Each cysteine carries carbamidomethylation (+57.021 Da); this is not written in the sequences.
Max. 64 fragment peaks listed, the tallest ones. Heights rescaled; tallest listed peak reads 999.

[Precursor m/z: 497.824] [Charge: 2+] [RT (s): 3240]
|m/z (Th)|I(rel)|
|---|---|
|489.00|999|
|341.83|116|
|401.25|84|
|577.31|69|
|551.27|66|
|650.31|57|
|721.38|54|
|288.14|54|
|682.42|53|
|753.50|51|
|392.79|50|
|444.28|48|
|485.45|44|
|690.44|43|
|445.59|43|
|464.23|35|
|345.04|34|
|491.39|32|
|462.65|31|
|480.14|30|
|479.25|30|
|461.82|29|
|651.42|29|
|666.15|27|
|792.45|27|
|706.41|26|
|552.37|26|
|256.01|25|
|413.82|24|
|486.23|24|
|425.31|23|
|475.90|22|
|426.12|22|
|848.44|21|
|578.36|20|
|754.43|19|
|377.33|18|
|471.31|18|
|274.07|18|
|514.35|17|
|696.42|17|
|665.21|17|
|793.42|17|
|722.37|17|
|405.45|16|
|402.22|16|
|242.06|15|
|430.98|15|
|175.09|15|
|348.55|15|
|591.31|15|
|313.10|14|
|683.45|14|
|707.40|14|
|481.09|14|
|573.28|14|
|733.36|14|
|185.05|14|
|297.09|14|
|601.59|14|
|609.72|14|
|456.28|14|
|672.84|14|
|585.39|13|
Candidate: QIAPALLLR (firm, 99%)
Elemental formula: C46H83N13O11
Calculated mass: 993.6335 Da
Measured neutral mass: 993.633 Da
Order not shown by the fragments: Q1-I2, P4-L6, L8-R9
Peaks accounted for:
288.14	y2
341.83	y6(2+)
401.25	y3
402.22	y3 iso1
464.23	b5-17
489.00	precursor-18(2+)
577.31	b6-17
578.36	b6-17 iso1
682.42	y6
683.45	y6 iso1
690.44	b7-17
753.50	y7
754.43	y7 iso1

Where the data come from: Digest: trypsin. The spectra were recorded with CID fragmentation. Fragments were measured at unit resolution, so match them within 0.5 m/z.